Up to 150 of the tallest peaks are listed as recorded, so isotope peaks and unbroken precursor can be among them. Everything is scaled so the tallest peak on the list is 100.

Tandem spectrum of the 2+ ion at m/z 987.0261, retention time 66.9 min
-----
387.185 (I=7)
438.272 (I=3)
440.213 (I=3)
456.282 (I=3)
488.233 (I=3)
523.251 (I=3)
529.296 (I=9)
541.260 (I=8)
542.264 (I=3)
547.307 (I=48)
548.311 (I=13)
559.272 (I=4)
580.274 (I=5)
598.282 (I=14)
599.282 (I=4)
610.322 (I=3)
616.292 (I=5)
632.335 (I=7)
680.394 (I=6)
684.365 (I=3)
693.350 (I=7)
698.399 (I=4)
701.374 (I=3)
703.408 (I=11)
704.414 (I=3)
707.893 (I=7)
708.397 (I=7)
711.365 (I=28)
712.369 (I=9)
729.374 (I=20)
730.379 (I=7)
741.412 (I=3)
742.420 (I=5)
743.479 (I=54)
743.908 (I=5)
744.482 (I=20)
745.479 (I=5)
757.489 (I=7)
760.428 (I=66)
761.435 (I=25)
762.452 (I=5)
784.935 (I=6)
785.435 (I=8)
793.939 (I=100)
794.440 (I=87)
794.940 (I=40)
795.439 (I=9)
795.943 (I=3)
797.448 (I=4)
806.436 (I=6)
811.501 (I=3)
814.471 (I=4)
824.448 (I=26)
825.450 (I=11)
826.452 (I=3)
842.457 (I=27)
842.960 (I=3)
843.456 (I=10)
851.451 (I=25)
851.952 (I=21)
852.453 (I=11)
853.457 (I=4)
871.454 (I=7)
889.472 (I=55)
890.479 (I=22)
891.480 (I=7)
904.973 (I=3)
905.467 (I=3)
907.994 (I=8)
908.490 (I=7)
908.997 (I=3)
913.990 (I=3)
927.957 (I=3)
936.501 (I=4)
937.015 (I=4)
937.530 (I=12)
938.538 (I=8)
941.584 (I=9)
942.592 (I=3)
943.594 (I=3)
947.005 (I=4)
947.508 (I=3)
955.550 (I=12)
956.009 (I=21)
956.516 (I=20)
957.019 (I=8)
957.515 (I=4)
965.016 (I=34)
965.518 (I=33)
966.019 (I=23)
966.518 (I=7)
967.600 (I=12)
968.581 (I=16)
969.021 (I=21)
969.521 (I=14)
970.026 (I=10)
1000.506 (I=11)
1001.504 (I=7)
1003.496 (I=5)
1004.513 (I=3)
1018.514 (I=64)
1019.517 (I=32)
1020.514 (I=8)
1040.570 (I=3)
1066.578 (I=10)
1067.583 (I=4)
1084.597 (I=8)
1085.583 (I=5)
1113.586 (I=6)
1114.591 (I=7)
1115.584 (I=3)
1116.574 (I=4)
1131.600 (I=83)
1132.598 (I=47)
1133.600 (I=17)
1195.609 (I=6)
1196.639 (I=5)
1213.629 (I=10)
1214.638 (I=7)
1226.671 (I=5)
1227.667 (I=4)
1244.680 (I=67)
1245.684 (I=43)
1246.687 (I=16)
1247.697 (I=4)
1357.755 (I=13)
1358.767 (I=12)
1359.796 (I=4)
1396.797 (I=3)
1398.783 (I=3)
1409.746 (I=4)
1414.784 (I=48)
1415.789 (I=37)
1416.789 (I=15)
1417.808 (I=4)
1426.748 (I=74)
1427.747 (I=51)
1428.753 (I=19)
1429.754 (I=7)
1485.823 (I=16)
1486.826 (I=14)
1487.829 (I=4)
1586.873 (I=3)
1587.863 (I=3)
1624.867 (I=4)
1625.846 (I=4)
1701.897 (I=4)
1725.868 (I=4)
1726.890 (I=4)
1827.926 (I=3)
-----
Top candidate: TGIDTAGLLLEEGRPTTTK [99%]
PTMs: none; Monoisotopic mass: 1972.0477 Da; Precursor error: -5.1 ppm; Share of listed intensity explained: 77%; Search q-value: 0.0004; Residues whose order the peaks leave open: P15-T16, T17-K19
Peak labels:
- b4, 387.185
- b5, 488.233
- y5-H2O, 529.296
- b6-H2O, 541.260
- b6-H2O isotope, 542.264
- y5, 547.307
- y5 isotope, 548.311
- b6, 559.272
- b7-H2O, 598.282
- b7-H2O isotope, 599.282
- b7, 616.292
- y6, 703.408
- y6 isotope, 704.414
- y13++, 707.893
- y13++ isotope, 708.397
- b8-H2O, 711.365
- b8-H2O isotope, 712.369
- b8, 729.374
- b8 isotope, 730.379
- y7-H2O, 742.420
- y7, 760.428
- y7 isotope, 761.435
- y15-H2O++, 784.935
- y15-H2O++ isotope, 785.435
- y15++, 793.939
- y15++ isotope, 794.440
- y15++ 2nd isotope, 794.940
- y15++ 3rd isotope, 795.439
- b9-H2O, 824.448
- b9-H2O isotope, 825.450
- b9-H2O 2nd isotope, 826.452
- b9, 842.457
- b9 isotope, 843.456
- y16++, 851.451
- y16++ isotope, 851.952
- y16++ 2nd isotope, 852.453
- y8-H2O, 871.454
- y8, 889.472
- y8 isotope, 890.479
- y8 2nd isotope, 891.480
- b18-H2O++, 904.973
- b18-H2O++ isotope, 905.467
- y17++, 907.994
- y17++ isotope, 908.490
- y17++ 2nd isotope, 908.997
- y18++, 936.501
- b10-H2O, 937.530
- b10-H2O isotope, 938.538
- b10, 955.550
- y9-H2O, 1000.506
- y9-H2O isotope, 1001.504
- y9, 1018.514
- y9 isotope, 1019.517
- y9 2nd isotope, 1020.514
- b11-H2O, 1066.578
- b11-H2O isotope, 1067.583
- b11, 1084.597
- y10-H2O, 1113.586
- y10-H2O isotope, 1114.591
- y10, 1131.600
- y10 isotope, 1132.598
- y10 2nd isotope, 1133.600
- b12-H2O, 1195.609
- b12, 1213.629
- b12 isotope, 1214.638
- y11-H2O, 1226.671
- y11-H2O isotope, 1227.667
- y11, 1244.680
- y11 isotope, 1245.684
- y11 2nd isotope, 1246.687
- y11 3rd isotope, 1247.697
- y12, 1357.755
- y12 isotope, 1358.767
- y13, 1414.784
- y13 isotope, 1415.789
- y13 2nd isotope, 1416.789
- b14, 1426.748
- b14 isotope, 1427.747
- b14 2nd isotope, 1428.753
- b14 3rd isotope, 1429.754
- y14, 1485.823
- y14 isotope, 1486.826
- y14 2nd isotope, 1487.829
- y15, 1586.873
- b16, 1624.867
- y16, 1701.897

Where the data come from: Digestion protease: trypsin. Fragmentation: CID; instrument: LTQ Orbitrap Velos.